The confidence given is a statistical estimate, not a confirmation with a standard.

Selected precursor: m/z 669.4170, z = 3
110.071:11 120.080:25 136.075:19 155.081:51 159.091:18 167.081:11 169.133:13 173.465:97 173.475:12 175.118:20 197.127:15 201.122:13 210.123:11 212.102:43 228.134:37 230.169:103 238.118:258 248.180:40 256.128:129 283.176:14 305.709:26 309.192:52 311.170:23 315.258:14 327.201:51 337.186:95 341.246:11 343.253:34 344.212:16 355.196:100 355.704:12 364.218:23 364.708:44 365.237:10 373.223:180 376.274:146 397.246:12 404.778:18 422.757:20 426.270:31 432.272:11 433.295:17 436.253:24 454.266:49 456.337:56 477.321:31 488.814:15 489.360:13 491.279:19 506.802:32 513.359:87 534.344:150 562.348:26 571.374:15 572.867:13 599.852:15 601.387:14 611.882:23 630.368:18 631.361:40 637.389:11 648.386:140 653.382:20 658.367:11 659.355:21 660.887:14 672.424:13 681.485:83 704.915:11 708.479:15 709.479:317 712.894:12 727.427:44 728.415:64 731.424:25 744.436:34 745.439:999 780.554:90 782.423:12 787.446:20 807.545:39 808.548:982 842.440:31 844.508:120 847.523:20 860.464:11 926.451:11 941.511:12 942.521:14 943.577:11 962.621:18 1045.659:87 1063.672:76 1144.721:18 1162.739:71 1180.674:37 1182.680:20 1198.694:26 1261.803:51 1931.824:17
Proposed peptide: [TMT6plex]-LLGPVVPGTVVPNGTK[TMT6plex] (prob. 99%)
Elemental formula: C87[13C]8H162N20[15N]2O24; Precursor mass error: -2.5 ppm; Cleavages seen: 13 of 15; Source protein: 2-methylcitrate dehydratase-like protein (CTHT_0013170, G0S1D1); Species: Chaetomium thermophilum; Observed mass: 2005.229 Da; Order taken from the database: P4-V5, P7-G8
Peak labels: [(376.274, "y1"), (477.321, "y2"), (534.344, "y3"), (648.386, "y4"), (745.439, "y5"), (373.223, "y5++"), (844.508, "y6"), (422.757, "y6++"), (943.577, "y7"), (1198.694, "y10"), (599.852, "y10++"), (343.253, "b1"), (456.337, "b2"), (513.359, "b3"), (709.479, "b5"), (808.548, "b6"), (962.621, "b8"), (1063.672, "b9"), (1162.739, "b10"), (1261.803, "b11"), (631.361, "y4-NH3"), (727.427, "y5-H2O"), (728.415, "y5-NH3"), (364.218, "y5-H2O++"), (364.708, "y5-NH3++"), (1045.659, "b9-H2O"), (1144.721, "b10-H2O"), (315.258, "a1"), (681.485, "a5"), (780.554, "a6"), (155.081, "internal-GP"), (169.133, "internal-PV-CO"), (197.127, "internal-PV"), (201.122, "internal-TV"), (212.102, "internal-PN"), (238.118, "internal-PGT-H2O"), (256.128, "internal-PGT"), (311.170, "internal-VPN"), (355.196, "internal-VPGT"), (397.246, "internal-TVVP"), (454.266, "internal-PGTVV"), (230.169, "whole tag")]

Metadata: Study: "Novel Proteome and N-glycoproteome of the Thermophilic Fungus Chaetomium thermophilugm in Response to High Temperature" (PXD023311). The biological material was derived from Thermochaetoides thermophila. Sample conditions: strain: CGMCC 3.17990; material: mycelium; medium: CCM medium; time: 3 days growth; temperature: 30, 50 and 55 °C mixed in one TMT set; fraction: 13. The peptides come from proteins digested with trypsin. MS2 spectra: HCD, acquired on Q Exactive Plus.